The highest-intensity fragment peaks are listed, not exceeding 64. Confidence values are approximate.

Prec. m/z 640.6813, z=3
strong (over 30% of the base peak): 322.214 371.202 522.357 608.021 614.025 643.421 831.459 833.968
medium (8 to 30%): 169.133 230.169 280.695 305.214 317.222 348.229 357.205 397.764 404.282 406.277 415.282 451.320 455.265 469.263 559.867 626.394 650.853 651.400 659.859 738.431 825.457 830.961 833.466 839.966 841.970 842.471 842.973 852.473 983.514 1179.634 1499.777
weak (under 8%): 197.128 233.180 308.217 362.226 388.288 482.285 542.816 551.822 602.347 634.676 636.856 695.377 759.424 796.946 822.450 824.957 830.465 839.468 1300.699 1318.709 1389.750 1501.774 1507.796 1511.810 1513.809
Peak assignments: 451.320 y1; 522.357 y2; 651.400 y3; 738.431 y4; 852.473 y5; 983.514 y6; 1179.634 y8; 404.282 b1; 280.695 b2^2; 371.202 b3^2; 469.263 b5^2; 643.421 b3-H3PO4; 322.214 b3-H3PO4^2; 542.816 b7-H3PO4^2; 1300.699 b9-H3PO4; 650.853 b9-H3PO4^2; 608.021 parent-H3PO4^3; 634.676 parent-H2O^3; 169.133 int. PV-CO; 197.128 int. PV; 305.214 cleaved tag
Leading candidate: [+304.2071]-VRT[+79.9663]PVMNSEAK[+304.2071] - confident
Precursor mass error: +1.2 ppm; Explained intensity: 46%; Observed mass: 1919.022 Da

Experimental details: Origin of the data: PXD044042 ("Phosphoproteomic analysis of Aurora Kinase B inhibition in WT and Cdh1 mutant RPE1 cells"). Sample: Homo sapiens. The study asks how inhibition of Aurora kinase B with barasertib changes protein phosphorylation in wild-type and Cdh1 mutant RPE1 cells. Conditions were multiplexed with TMT16 labelling, and phosphopeptides were enriched and analysed; both runs hold the pooled labelled mix. Sample details: strain: RPE1; material: cells; tmt mix: wild type and Cdh1 mutant, barasertib and untreated. For digestion, trypsin was used. Instrument and fragmentation method: Orbitrap Eclipse, HCD.